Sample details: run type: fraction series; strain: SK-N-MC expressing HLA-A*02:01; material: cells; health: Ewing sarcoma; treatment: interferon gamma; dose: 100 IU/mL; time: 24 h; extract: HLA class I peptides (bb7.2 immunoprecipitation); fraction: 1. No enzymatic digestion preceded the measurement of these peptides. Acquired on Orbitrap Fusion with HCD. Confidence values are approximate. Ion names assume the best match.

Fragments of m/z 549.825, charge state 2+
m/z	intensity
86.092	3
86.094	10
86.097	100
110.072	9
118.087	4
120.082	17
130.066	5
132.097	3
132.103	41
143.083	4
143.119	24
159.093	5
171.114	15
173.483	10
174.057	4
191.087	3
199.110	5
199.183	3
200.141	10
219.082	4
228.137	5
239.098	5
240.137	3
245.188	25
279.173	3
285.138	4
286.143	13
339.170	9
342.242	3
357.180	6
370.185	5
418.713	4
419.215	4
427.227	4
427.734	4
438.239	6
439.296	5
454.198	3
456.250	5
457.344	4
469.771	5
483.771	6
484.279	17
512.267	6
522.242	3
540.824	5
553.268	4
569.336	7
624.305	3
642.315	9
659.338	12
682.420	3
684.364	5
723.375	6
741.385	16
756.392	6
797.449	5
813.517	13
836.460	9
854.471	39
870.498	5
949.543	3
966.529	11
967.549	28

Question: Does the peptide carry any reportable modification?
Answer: No modification to report.

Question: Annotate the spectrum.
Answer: {"132.10": "y1+", "245.19": "y2+", "457.34": "y4+", "813.52": "y8+", "171.11": "b2+", "286.14": "b3+", "642.32": "b7+", "741.39": "b8+", "854.47": "b9+", "967.55": "b10+", "624.31": "b7-H2O+", "723.38": "b8-H2O+", "836.46": "b9-H2O+", "949.54": "b10-H2O+", "143.12": "a2+", "540.82": "precursor-H2O++", "199.11": "PT internal", "357.18": "PTGT internal", "456.25": "PTGTV internal", "569.34": "PTGTVI internal", "86.10": "L/I immonium"}

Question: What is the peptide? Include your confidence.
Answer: GLDPTGTVILL - 99%
Another precursor seems to contribute: NLFHFPPLI/2 at m/z 549.31, with b2+ 228.14, y3+ 342.24, y4+ 439.30, b4+ 512.27, b5+ 659.34, b6+ 756.39, y7+ 870.50, b8+ 966.53